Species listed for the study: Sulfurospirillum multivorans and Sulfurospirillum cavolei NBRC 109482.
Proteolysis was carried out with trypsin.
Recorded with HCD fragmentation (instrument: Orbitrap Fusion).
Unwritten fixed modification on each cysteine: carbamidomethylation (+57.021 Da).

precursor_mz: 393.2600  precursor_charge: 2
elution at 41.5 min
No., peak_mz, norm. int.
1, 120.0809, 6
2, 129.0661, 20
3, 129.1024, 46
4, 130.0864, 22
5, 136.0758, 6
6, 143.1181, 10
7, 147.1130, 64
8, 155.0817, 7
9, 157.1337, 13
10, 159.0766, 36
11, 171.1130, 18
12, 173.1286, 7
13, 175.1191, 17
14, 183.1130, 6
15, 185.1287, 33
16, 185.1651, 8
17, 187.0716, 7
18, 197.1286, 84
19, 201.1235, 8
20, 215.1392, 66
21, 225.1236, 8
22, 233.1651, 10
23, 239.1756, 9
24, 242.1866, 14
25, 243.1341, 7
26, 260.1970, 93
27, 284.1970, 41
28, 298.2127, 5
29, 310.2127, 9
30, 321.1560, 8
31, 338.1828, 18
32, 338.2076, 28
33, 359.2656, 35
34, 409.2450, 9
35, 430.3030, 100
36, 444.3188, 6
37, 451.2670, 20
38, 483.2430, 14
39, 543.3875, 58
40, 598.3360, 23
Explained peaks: 147.1130 is y1 | 260.1970 is y2 | 359.2656 is y3 | 430.3030 is y4 | 543.3875 is y5 | 243.1341 is b2 | 129.1024 is y1-18 | 130.0864 is y1-17 | 242.1866 is y2-18 | 225.1236 is b2-18 | 338.2076 is b3-18 | 409.2450 is b4-18 | 215.1392 is a2 | 143.1181 is int. AV-28 | 157.1337 is int. IA-28 | 171.1130 is int. AV | 185.1287 is int. IA | 284.1970 is int. IAV | 298.2127 is int. IIA
Leading candidate: EIIAVLK (prob. 0.99)
Precursor mass error: -0.5 ppm | Matched intensity: 67% | Cleavages seen: 5 of 6 | Protein's organism: Sulfurospirillum multivorans | Precursor neutral mass: 784.505 Da | Stretches of unproven order: E1-I2